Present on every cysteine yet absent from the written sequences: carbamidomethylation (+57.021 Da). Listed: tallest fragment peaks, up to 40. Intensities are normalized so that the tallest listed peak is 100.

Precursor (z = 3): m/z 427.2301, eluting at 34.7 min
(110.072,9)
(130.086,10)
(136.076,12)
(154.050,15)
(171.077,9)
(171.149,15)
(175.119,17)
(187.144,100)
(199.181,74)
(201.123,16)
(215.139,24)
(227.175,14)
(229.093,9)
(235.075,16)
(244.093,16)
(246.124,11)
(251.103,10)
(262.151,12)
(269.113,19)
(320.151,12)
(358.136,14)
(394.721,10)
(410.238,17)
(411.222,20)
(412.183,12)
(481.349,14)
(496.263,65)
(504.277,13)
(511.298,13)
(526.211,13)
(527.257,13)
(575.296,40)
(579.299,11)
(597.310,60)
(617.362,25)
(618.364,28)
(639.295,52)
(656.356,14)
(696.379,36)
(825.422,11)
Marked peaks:
H immonium: 110.07
y1: 175.12
a2: 199.18
VT internal: 201.12
b2: 227.18
GGN internal: 229.09
NE internal: 244.09
y2: 262.15
GGNE internal: 358.14
y4: 496.26
y10²⁺: 527.26
y5-H2O: 579.30
y5: 597.31
y6: 696.38
y7: 825.42
Call: IIGGNEVTPHSR
Assignment confidence: 99%
Calculated mass: 1278.6680 Da
Precursor mass error: +0.3 ppm
Bond coverage: 7 of 11
From protein: Granzyme A (GZMA, P12544)
Position in protein: 29-40
Protein's organism: Homo sapiens
Neutral mass: 1278.668 Da
Order not fixed by the main ion series: G3-N5, P9-H10

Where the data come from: Taxon: Homo sapiens. Cleaved with trypsin. Spectra were acquired by HCD fragmentation.